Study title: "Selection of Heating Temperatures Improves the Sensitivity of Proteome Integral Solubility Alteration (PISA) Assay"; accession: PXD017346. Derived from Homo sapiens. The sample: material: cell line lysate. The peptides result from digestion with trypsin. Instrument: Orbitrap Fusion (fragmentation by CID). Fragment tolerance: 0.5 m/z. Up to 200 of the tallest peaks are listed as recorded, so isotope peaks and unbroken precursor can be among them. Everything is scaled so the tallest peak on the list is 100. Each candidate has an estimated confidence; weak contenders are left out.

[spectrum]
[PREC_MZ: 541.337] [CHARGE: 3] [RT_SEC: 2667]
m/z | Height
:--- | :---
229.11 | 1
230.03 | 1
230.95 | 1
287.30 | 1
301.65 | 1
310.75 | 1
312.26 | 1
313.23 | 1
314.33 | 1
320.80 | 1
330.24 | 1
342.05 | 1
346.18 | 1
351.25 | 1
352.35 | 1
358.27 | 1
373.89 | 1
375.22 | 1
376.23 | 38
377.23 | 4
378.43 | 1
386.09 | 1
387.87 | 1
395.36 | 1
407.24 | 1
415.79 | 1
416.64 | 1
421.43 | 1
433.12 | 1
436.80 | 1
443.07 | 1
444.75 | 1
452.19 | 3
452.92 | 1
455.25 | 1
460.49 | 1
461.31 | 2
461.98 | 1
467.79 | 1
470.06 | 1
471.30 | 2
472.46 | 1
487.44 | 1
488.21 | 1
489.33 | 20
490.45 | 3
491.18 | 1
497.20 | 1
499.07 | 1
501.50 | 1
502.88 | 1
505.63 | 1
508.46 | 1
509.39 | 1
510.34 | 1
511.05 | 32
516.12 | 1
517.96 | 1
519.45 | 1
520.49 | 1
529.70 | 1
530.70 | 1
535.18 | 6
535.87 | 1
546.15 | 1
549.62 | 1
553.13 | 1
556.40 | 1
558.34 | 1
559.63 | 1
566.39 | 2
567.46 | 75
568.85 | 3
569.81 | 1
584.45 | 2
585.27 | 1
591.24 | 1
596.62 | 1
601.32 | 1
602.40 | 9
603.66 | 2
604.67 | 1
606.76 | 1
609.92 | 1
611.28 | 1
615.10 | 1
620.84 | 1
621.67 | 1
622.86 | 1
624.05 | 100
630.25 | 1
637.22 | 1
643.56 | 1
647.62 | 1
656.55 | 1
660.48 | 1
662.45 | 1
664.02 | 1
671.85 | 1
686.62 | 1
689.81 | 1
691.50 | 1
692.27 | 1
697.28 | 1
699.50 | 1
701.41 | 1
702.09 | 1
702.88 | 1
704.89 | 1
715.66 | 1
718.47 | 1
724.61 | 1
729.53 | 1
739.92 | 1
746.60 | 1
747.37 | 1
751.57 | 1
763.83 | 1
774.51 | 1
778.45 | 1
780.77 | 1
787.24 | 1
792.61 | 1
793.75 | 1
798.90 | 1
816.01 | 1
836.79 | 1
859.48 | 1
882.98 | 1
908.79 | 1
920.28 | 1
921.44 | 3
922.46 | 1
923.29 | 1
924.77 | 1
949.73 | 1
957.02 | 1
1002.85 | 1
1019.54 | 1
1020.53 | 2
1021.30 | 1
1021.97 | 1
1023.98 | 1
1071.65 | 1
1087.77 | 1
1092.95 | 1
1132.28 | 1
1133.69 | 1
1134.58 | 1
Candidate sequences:
1) (+229.16)-FGGTVTEVLLK(+229.16), probability 99%
Mods: a TMT 6/10/11-plex tag on the N-terminus and a TMT 6/10/11-plex tag on K11; Formula: C70[13C]8H130N14[15N]2O20; Calculated monoisotopic mass: 1620.9856 Da; Intensity explained: 85%; Neutral mass: 1620.989 Da
Labelled peaks: 376.23 -> y1, 489.33 -> y2, 602.40 -> y3, 377.23 -> b1, 921.44 -> b7, 461.31 -> b7^2+, 1020.53 -> b8, 511.05 -> b8^2+, 567.46 -> b9^2+, 624.05 -> b10^2+, 471.30 -> y2-H2O, 452.19 -> b7-H2O^2+, 472.46 -> y2-H2O isotope, 490.45 -> y2 isotope, 922.46 -> b7 isotope